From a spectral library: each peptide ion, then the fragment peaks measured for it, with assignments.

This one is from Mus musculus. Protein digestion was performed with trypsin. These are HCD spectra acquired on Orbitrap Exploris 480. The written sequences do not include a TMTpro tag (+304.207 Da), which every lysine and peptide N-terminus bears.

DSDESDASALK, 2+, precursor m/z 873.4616
BEGIN PEAKS
175.120: 1959
179.171: 1237
216.780: 1048
226.610: 1191
230.171: 5696
285.602: 1140
305.216: 2305 <tag ion>
420.243: 4584 <b1+>
451.322: 8285 <y1+>
464.878: 1238
499.118: 1118
564.406: 4182 <y2+>
622.303: 4534 <b3+>
635.443: 2880 <y3+>
722.475: 2655 <y4+>
723.351: 1167 <a4+>
735.848: 1091
751.349: 3544 <b4+>
793.514: 5638 <y5+>
908.540: 1926 <y6+>
921.627: 1106
953.406: 10000 <b6+>
1024.445: 2692 <b7+>
1083.480: 1648 <a8+>
1111.478: 4164 <b8+>
1124.622: 1342 <y8+>
1164.505: 1842 <b9-H2O+>
1182.515: 4566 <b9+>
1295.599: 3727 <b10+>
1313.607: 1462
1326.678: 2468 <y10+>
1517.753: 1544
1567.761: 1364
1572.786: 2266
1583.787: 1923
1584.778: 3171
1585.781: 5156
1588.792: 1808
1589.789: 4479
1590.798: 6358
END PEAKS
Confidence: 99%

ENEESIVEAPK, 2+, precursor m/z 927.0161
BEGIN PEAKS
156.077: 1956
175.120: 1579
226.614: 1022
230.171: 3259
305.216: 1593 <tag ion>
388.291: 1227
434.259: 1367 <b1+>
451.323: 2751 <y1+>
477.199: 1152
548.375: 10000 <y2+>
577.395: 1067
619.411: 2517 <y3+>
620.416: 2701
677.345: 2363 <b3+>
748.418: 1209
748.455: 1895 <y4+>
806.388: 1440 <b4+>
807.394: 2729
847.524: 1157 <y5+>
848.530: 1322
875.409: 1036 <b5-H2O+>
876.413: 2206
893.420: 2744 <b5+>
894.423: 3490
928.625: 1065
979.510: 1507
989.499: 1170
1006.505: 2132 <b6+>
1007.508: 4392
1105.569: 1436 <b7+>
1106.576: 2384
1107.582: 2681
1235.621: 3023
1236.621: 5061
1306.659: 2156
1307.659: 2956
1693.892: 1829
1694.890: 2256
1697.906: 1505
1698.911: 1937
END PEAKS
Confidence: 99%

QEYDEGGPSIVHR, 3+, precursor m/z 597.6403
BEGIN PEAKS
136.076: 7456 <Imm-Y>
155.082: 764 <int(GP)>
155.093: 6365
157.098: 1008 <int(PS-CO)>
167.082: 930 <int(PS-H2O)>
175.120: 1353 <y1+>
185.093: 951 <int(PS)>
217.083: 715 <int(DE-CO)>
224.104: 1052 <int(GPS-H2O)>
237.136: 1104 <int(VH)>
242.115: 882 <int(GPS)>
245.078: 1370 <int(DE)>
254.162: 2250
279.099: 1328 <int(YD)>
280.167: 627 <int(PSI-H2O)>
298.178: 1040 <int(PSI)>
305.215: 883 <tag ion>
311.137: 833
405.281: 637 <a1+>
411.249: 754 <y3+>
433.275: 5244 <b1+>
454.279: 1520
534.327: 1210 <a2+>
551.332: 1772
562.319: 10000 <b2+>
608.354: 1336
611.364: 801 <y5+>
695.387: 1011
697.389: 985 <a3+>
708.419: 1097 <y6+>
725.383: 2677 <b3+>
765.441: 708 <y7+>
840.410: 6321 <b4+>
969.454: 2852 <b5+>
1038.480: 641
1056.484: 1913
1095.496: 922
1113.509: 2564
1279.584: 1131
1297.592: 1335
END PEAKS
Confidence: 99%

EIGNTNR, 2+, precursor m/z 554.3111
BEGIN PEAKS
158.094: 2220 <y1-NH3+>
175.120: 7160 <y1+>
239.116: 1454
240.100: 1217
255.111: 1029
267.111: 1109
333.191: 2041
376.255: 2171
433.277: 1014
434.261: 2166 <b1+>
462.234: 1285
463.287: 4943
492.732: 1185
514.740: 1248
515.242: 10000
536.248: 2865
548.377: 1772
576.373: 3951 <a3+>
590.295: 2271
604.368: 1668 <b3+>
659.410: 2605
674.363: 2508 <y6+>
677.421: 5617
700.342: 1020
701.327: 1232
718.352: 4527
829.386: 1337
847.397: 7289
878.452: 1040
933.466: 1075
934.469: 1564
935.471: 1919
945.482: 1233
946.480: 3292
947.478: 5345
950.491: 4859
951.492: 5571
952.497: 7212
984.457: 1906
1085.505: 1474
END PEAKS
Confidence: 90%

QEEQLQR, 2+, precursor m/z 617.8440
BEGIN PEAKS
158.093: 809 <y1-NH3+>
175.120: 3879 <y1+>
230.172: 549
242.152: 363
258.110: 352
266.127: 362
268.142: 418
269.126: 352
286.152: 972 <y2-NH3+>
305.216: 362 <tag ion>
346.185: 549
399.237: 445 <y3-NH3+>
433.275: 1421 <b1+>
526.314: 437 <y4-H2O+>
534.322: 345 <a2+>
544.323: 2019 <y4+>
562.319: 1436 <b2+>
608.835: 368 <prec-H2O++>
673.366: 1220 <y5+>
691.361: 2216 <b3+>
791.427: 464 <a4+>
802.410: 750 <y6+>
819.421: 2316 <b4+>
904.512: 416 <a5+>
932.505: 670 <b5+>
1005.513: 773
1046.504: 385
1056.517: 841
1057.516: 1048
1060.530: 915
1061.524: 1173
1062.529: 1772
1072.544: 1588
1073.542: 4954
1074.541: 6860
1077.551: 3955
1078.553: 6162
1079.557: 10000
1105.545: 399
1109.557: 504
END PEAKS
Confidence: 99%